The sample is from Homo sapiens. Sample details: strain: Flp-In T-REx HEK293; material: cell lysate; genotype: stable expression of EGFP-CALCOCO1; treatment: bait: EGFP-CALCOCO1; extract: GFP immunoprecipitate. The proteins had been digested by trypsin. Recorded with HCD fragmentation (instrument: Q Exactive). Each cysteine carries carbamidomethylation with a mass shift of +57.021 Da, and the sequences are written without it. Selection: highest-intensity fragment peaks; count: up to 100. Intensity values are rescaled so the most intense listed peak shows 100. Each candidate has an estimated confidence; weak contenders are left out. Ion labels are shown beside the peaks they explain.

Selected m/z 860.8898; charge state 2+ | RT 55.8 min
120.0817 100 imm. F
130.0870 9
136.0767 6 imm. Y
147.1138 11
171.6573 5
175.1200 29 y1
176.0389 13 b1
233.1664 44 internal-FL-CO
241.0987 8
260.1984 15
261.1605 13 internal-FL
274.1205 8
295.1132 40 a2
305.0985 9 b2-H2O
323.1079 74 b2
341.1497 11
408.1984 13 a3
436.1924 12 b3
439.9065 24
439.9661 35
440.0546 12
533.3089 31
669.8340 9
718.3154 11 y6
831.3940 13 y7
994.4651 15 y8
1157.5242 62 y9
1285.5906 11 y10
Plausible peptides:
1) (fo)-M(ox)FLQYYLNEQGDR (confidence 90%)
Modified residues: formylation on the N-terminus and oxidation on M1
Chemical formula: C76H109N19O25S
Intensity explained: 72%
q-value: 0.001
Protein: H/ACA ribonucleoprotein complex subunit 3 (NOP10, Q9NPE3)
Neutral mass: 1719.765 Da
Residues the ladder does not order: N8-D12